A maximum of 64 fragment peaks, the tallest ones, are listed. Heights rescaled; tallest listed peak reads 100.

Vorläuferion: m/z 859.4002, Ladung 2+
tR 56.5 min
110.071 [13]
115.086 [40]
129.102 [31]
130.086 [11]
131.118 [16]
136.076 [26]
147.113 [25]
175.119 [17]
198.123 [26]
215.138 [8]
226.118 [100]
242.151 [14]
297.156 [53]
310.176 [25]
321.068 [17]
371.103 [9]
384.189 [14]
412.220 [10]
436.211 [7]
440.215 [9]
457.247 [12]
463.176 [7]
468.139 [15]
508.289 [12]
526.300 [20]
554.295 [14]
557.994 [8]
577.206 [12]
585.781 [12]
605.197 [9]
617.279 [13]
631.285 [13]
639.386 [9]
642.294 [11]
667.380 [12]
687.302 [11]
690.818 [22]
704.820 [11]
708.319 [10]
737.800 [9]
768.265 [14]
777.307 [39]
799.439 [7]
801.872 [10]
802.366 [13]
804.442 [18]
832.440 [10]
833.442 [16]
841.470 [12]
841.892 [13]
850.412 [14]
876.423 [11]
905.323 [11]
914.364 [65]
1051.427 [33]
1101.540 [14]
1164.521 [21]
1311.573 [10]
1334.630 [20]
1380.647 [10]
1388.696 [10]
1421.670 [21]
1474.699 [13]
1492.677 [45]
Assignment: PQASGLLHHC[+57.0215]C[+57.0215]FYK [very strong]
Mass error: -0.4 ppm
Bond coverage: 11 of 13
Taxon: Homo sapiens
Neutral mass: 1716.786 Da
Identified fragments: 110.07 (Imm-H); 129.10 (y1-H2O); 130.09 (y1-NH3); 136.08 (Imm-Y); 147.11 (y1); 198.12 (a2); 226.12 (b2); 297.16 (b3); 310.18 (y2); 321.07 (int. C[+57.0215]C[+57.0215]); 384.19 (b4); 440.22 (y3-NH3); 457.25 (y3); 468.14 (int. C[+57.0215]C[+57.0215]F); 526.30 (a6); 554.30 (b6); 605.20 (int. HC[+57.0215]C[+57.0215]F); 617.28 (y4); 631.29 (b11^2); 639.39 (a7); 667.38 (b7); 704.82 (b12^2); 777.31 (y5); 801.87 (y13-H2O^2); 802.37 (y13-NH3^2); 804.44 (b8); 850.41 (precursor-H2O^2); 914.36 (y6); 1051.43 (y7); 1101.54 (b10); 1164.52 (y8); 1334.63 (y10); 1421.67 (y11); 1474.70 (y12-H2O); 1492.68 (y12)

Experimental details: Taxon: Homo sapiens. Experimental condition: clinical group: histologically normal; time: adult; material: rectum; extract: SDS-PAGE gel protein fractionation; method: gel fractionation, LTQ Orbitrap Elite; fraction: 12. Tandem mass spectra were obtained by HCD.